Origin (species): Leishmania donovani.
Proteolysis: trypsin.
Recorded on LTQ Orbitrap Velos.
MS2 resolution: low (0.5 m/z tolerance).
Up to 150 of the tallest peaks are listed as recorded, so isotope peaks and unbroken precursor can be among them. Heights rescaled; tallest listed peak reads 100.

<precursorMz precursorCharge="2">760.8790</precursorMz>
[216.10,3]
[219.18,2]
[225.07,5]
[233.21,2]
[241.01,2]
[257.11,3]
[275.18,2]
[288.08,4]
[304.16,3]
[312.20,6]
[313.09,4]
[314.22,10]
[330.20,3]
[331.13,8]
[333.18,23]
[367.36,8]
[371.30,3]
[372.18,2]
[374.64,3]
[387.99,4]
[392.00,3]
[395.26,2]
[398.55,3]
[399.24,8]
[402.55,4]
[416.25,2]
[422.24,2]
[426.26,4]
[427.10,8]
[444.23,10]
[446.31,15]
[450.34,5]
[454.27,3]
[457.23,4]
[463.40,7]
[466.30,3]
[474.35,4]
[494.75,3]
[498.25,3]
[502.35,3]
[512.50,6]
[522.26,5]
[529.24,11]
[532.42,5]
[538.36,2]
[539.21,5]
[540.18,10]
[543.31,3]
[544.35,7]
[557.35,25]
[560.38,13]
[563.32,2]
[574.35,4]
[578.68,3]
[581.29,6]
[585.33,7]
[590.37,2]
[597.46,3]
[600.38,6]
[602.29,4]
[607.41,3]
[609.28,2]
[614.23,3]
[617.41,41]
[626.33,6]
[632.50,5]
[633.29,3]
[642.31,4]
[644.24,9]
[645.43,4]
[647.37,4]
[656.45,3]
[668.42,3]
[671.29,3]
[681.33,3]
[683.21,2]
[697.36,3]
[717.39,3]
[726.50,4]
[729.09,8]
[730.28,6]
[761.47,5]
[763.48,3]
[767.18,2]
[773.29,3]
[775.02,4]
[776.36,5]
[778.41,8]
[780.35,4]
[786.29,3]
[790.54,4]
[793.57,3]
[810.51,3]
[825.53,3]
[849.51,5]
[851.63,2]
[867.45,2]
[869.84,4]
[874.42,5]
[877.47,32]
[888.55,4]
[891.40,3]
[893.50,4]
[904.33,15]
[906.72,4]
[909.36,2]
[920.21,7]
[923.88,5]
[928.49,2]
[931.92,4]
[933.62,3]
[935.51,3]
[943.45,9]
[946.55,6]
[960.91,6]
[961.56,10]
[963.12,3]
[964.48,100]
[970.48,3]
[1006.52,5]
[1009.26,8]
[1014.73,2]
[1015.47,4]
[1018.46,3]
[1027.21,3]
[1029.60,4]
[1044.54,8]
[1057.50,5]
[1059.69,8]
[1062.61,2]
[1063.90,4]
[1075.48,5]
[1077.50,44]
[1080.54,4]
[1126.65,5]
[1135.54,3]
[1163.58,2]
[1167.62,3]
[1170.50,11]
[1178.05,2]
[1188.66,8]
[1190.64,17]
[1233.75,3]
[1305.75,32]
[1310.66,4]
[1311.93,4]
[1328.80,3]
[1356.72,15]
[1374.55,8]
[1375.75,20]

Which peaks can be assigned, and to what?
333.18 (y2 +WK) | 446.31 (y3 +L) | 560.38 (y4 +N) | 617.41 (y5 +G) | 877.47 (y7 +EM) | 964.48 (y8 +S) | 1077.50 (y9 +L) | 1190.64 (y10 +L) | 1305.75 (y11 +D) | 216.10 (b2 +NT) | 331.13 (b3 +D) | 444.23 (b4 +L) | 557.35 (b5 +L) | 644.24 (b6 +S) | 904.33 (b8 +EM) | 961.56 (b9 +G) | 1075.48 (b10 +N) | 1188.66 (b11 +L) | 543.31 (y4-NH3) | 600.38 (y5-NH3) | 314.22 (b3-NH3) | 426.26 (b4-H2O) | 427.10 (b4-NH3) | 540.18 (b5-NH3) | 626.33 (b6-H2O) | 943.45 (b9-H2O) | 1057.50 (b10-H2O) | 1170.50 (b11-H2O) | 1356.72 (b12-H2O) | 416.25 (a4) | 529.24 (a5) | 645.43 (b6 13C)

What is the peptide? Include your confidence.
NTDLLSEMGNLWK (99%)

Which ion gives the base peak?
m/z 964.48 = y8; the last 8 residues (SEMGNLWK), charge 1+.

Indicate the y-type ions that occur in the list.
y2, y3, y4, y5, y7, y8, y9, y10 and y11.